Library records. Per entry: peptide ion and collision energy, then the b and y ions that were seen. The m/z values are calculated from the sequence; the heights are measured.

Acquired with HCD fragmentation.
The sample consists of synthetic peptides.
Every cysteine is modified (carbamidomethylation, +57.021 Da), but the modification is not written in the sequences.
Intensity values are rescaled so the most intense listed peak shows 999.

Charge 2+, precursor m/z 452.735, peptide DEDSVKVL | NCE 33
(132.102, 500) <y_1>
(231.170, 190) <y_2>
(245.077, 999) <b_2>
(273.186, 10) <y_5(2+)>
(359.265, 669) <y_3>
(360.104, 240) <b_3>
(447.136, 190) <b_4>
(458.334, 130) <y_4>
(545.366, 210) <y_5>
(546.204, 70) <b_5>
(660.393, 360) <y_6>
(773.368, 140) <b_7>

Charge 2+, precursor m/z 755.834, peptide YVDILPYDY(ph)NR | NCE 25
(263.139, 80) <b_2>
(378.166, 230) <b_3>
(454.171, 60) <y_6(2+)>
(491.250, 220) <b_4>
(510.713, 10) <y_7(2+)>
(532.192, 20) <y_3>
(604.334, 90) <b_5>
(647.219, 10) <y_4>
(810.282, 30) <y_5>
(907.335, 999) <y_6>
(1020.419, 230) <y_7>
(1133.503, 40) <y_8>
(1248.530, 110) <y_9>

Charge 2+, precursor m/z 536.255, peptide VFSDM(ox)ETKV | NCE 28
(118.086, 10) <y_1>
(246.181, 50) <y_2>
(247.144, 240) <b_2>
(334.176, 20) <b_3>
(347.229, 50) <y_3>
(413.187, 10) <y_7(2+)>
(476.271, 20) <y_4>
(477.715, 40) <b_8(2+)>
(486.721, 110) <y_8(2+)>
(623.307, 50) <y_5>
(725.281, 10) <b_6>
(738.334, 80) <y_6>
(825.366, 999) <y_7>
(954.424, 40) <b_8>
(972.434, 310) <y_8>

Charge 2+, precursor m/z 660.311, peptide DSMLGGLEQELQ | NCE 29
(147.076, 999) <y_1>
(203.066, 80) <b_2>
(260.160, 310) <y_2>
(334.107, 200) <b_3>
(447.191, 80) <b_4>
(504.212, 40) <b_5>
(517.262, 60) <y_4>
(561.234, 50) <b_6>
(646.304, 70) <y_5>
(674.318, 90) <b_7>
(759.388, 10) <y_6>
(803.360, 70) <b_8>
(816.410, 30) <y_7>
(873.431, 110) <y_8>
(931.419, 50) <b_9>
(986.515, 70) <y_9>
(1060.462, 160) <b_10>
(1173.546, 60) <b_11>

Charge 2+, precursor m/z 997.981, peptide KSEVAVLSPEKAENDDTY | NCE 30
(182.081, 90) <y_1>
(216.134, 140) <b_2>
(283.129, 170) <y_2>
(345.177, 240) <b_3>
(444.245, 410) <b_4>
(513.183, 20) <y_4>
(515.282, 639) <b_5>
(614.351, 999) <b_6>
(620.351, 50) <b_12(2+)>
(627.226, 60) <y_5>
(684.872, 130) <b_13(2+)>
(691.310, 40) <y_12(2+)>
(727.435, 939) <b_7>
(741.894, 100) <b_14(2+)>
(799.407, 430) <b_15(2+)>
(814.467, 759) <b_8>
(827.305, 60) <y_7>
(856.921, 699) <b_16(2+)>
(907.444, 500) <b_17(2+)>
(955.400, 270) <y_8>
(1040.562, 140) <b_10>
(1084.443, 50) <y_9>
(1168.657, 100) <b_11>
(1181.496, 739) <y_10>
(1239.694, 100) <b_12>
(1268.528, 679) <y_11>
(1368.737, 120) <b_13>
(1381.612, 320) <y_12>
(1480.680, 100) <y_13>
(1551.717, 70) <y_14>

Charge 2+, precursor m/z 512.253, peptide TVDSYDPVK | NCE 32
(147.113, 70) <y_1>
(201.123, 230) <b_2>
(316.150, 20) <b_3>
(343.234, 460) <y_3>
(458.261, 60) <y_4>
(621.324, 50) <y_5>
(708.356, 180) <y_6>
(823.383, 999) <y_7>
(922.452, 40) <y_8>

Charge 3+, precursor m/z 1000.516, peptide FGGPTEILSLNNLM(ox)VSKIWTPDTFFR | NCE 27
(175.119, 39) <y_1>
(205.097, 39) <b_2>
(262.119, 53) <b_3>
(322.187, 26) <y_2>
(359.171, 26) <b_4>
(442.219, 92) <y_7(2+)>
(460.219, 66) <b_5>
(570.303, 197) <y_4>
(589.262, 289) <b_6>
(655.848, 53) <y_10(2+)>
(685.330, 66) <y_5>
(699.364, 79) <y_11(2+)>
(702.346, 302) <b_7>
(748.898, 26) <y_12(2+)>
(782.383, 394) <y_6>
(815.430, 210) <b_8>
(822.416, 66) <y_13(2+)>
(878.958, 13) <y_14(2+)>
(883.431, 315) <y_7>
(902.462, 53) <b_9>
(935.980, 66) <y_15(2+)>
(966.019, 39) <b_18(2+)>
(993.001, 302) <y_16(2+)>
(1015.546, 26) <b_10>
(1049.543, 263) <y_17(2+)>
(1059.059, 26) <b_19(2+)>
(1069.510, 513) <y_8>
(1093.059, 920) <y_18(2+)>
(1109.583, 39) <b_20(2+)>
(1149.601, 999) <y_19(2+)>
(1182.594, 197) <y_9>
(1206.143, 539) <y_20(2+)>
(1243.632, 26) <b_12>
(1270.665, 223) <y_21(2+)>
(1310.689, 39) <y_10>
(1321.188, 66) <y_22(2+)>
(1339.680, 13) <b_24(2+)>
(1369.715, 26) <y_23(2+)>
(1397.721, 105) <y_11>
(1398.225, 13) <y_24(2+)>
(1426.736, 13) <y_25(2+)>
(1496.790, 39) <y_12>
(1643.825, 26) <y_13>

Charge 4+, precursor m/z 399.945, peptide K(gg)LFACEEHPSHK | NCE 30
(147.113, 440) <y_1>
(284.172, 140) <y_2>
(356.229, 579) <b_2>
(371.204, 140) <y_3>
(468.257, 999) <y_4>
(503.298, 230) <b_3>
(512.219, 819) <y_8(2+)>
(547.738, 929) <y_9(2+)>
(605.315, 200) <y_5>
(621.272, 190) <y_10(2+)>
(734.365, 190) <b_5>
(863.408, 330) <b_6>
(1023.431, 140) <y_8>

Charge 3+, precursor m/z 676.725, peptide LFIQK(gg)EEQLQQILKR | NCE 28
(175.119, 80) <y_1>
(261.160, 480) <b_2>
(303.214, 40) <y_2>
(329.224, 20) <y_5(2+)>
(374.244, 60) <b_3>
(416.298, 70) <y_3>
(449.795, 40) <y_7(2+)>
(502.302, 30) <b_4>
(513.825, 30) <y_8(2+)>
(529.382, 80) <y_4>
(565.796, 20) <b_8(2+)>
(578.346, 70) <y_9(2+)>
(622.338, 10) <b_9(2+)>
(642.867, 150) <y_10(2+)>
(657.441, 120) <y_5>
(686.367, 10) <b_10(2+)>
(744.440, 30) <b_5>
(750.396, 20) <b_11(2+)>
(763.936, 450) <y_11(2+)>
(785.499, 160) <y_6>
(827.965, 519) <y_12(2+)>
(873.483, 10) <b_6>
(884.507, 999) <y_13(2+)>
(898.583, 70) <y_7>
(958.042, 220) <y_14(2+)>
(1002.525, 20) <b_7>
(1026.642, 20) <y_8>
(1130.584, 20) <b_8>
(1155.684, 30) <y_9>
(1243.668, 10) <b_9>
(1284.727, 30) <y_10>
(1526.865, 10) <y_11>

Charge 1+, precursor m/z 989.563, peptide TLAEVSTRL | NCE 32
(215.139, 320) <b_2>
(286.176, 420) <b_3>
(288.203, 70) <y_2>
(389.251, 120) <y_3>
(415.219, 809) <b_4>
(476.283, 130) <y_4>
(514.287, 380) <b_5>
(575.351, 999) <y_5>
(601.319, 80) <b_6>
(775.431, 80) <y_7>
(858.468, 589) <b_8>

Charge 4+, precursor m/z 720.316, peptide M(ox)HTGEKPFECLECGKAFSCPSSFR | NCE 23
(285.102, 666) <b_2>
(593.304, 666) <y_5>
(700.308, 666) <b_6>
(702.313, 666) <y_12(2+)>
(831.705, 333) <y_21(3+)>
(840.367, 333) <y_7>
(865.387, 999) <y_22(3+)>

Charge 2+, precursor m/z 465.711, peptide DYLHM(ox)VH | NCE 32
(156.077, 999) <y_1>
(255.145, 300) <y_2>
(270.123, 450) <y_4(2+)>
(279.098, 719) <b_2>
(326.665, 350) <y_5(2+)>
(392.182, 30) <b_3>
(402.181, 480) <y_3>
(408.197, 130) <y_6(2+)>
(529.241, 200) <b_4>
(539.240, 799) <y_4>
(652.324, 330) <y_5>
(676.276, 180) <b_5>
(775.344, 50) <b_6>

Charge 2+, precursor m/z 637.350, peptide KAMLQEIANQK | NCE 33
(147.113, 582) <y_1>
(200.139, 416) <b_2>
(275.171, 361) <y_2>
(331.180, 500) <b_3>
(351.186, 28) <b_6(2+)>
(389.214, 721) <y_3>
(407.728, 55) <b_7(2+)>
(415.722, 83) <y_7(2+)>
(444.264, 500) <b_4>
(460.251, 999) <y_4>
(472.264, 28) <y_8(2+)>
(500.268, 55) <b_9(2+)>
(537.784, 28) <y_9(2+)>
(564.298, 83) <b_10(2+)>
(572.323, 222) <b_5>
(573.336, 555) <y_5>
(701.365, 500) <b_6>
(702.378, 805) <y_6>
(814.449, 582) <b_7>
(830.437, 943) <y_7>
(885.486, 500) <b_8>
(943.521, 749) <y_8>
(999.529, 333) <b_9>
(1074.561, 749) <y_9>
(1127.588, 166) <b_10>
(1145.598, 721) <y_10>

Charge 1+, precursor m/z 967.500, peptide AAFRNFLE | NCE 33
(290.150, 160) <b_3>
(446.251, 999) <b_4>
(560.294, 509) <b_5>
(678.357, 320) <y_5>
(707.362, 480) <b_6>
(820.446, 939) <b_7>
(825.425, 160) <y_6>